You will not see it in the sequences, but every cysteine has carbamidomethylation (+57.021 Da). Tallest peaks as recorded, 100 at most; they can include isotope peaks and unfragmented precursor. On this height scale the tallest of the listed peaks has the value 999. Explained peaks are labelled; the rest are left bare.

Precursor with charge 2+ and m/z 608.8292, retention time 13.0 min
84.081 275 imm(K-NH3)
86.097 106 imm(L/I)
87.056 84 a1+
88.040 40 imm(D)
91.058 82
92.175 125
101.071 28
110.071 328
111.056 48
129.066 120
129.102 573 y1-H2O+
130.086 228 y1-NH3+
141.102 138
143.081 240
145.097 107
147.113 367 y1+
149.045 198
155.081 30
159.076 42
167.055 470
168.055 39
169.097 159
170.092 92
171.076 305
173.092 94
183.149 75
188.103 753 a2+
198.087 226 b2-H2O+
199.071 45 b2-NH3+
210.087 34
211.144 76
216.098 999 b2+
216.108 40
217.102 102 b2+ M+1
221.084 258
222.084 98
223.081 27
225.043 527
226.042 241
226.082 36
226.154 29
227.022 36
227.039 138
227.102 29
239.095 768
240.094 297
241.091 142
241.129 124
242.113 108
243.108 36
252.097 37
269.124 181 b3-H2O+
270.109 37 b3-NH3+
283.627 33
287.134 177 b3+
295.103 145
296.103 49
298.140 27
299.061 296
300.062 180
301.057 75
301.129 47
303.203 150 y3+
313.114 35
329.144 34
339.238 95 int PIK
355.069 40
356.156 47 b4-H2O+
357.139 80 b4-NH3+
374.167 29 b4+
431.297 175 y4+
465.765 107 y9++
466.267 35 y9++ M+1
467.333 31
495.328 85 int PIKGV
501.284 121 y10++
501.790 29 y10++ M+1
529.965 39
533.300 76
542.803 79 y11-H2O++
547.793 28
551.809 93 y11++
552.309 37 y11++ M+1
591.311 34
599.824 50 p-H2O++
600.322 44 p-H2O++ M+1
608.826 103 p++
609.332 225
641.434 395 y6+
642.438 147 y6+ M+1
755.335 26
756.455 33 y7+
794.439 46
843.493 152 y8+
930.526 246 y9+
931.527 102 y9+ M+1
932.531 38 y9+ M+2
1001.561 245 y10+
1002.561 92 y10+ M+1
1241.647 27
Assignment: NTASSDPIKGVK (prob. 99%)
PTMs: none | Molecular formula: C51H89N15O19 | Calculated mass: 1215.6459 Da | Error: -1.7 ppm | Cleavages seen: 9 of 11 | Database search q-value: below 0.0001 | Protein match: peptidase Do (VSAL_I2667, B6ELY8) | Residues: 382-393

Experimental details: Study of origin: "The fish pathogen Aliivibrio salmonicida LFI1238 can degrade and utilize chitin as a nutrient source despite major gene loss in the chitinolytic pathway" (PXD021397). The origin of the sample is Aliivibrio salmonicida LFI1238. Cultures in minimal medium with 1% beta-chitin harvested at mid-exponential phase; supernatant, pellet and chitin-bound fractions; BugBuster lysis, TCA precipitation, short SDS-gel cleanup, in-gel trypsin digestion, C18 ZipTip; label-free LC-MS/MS on Q Exactive. Sample details: strain: LFI1238; medium: minimal medium with 1% beta-chitin as sole carbon source; time: mid-exponential phase. The protease used was trypsin. Instrument and fragmentation method: Q Exactive, HCD.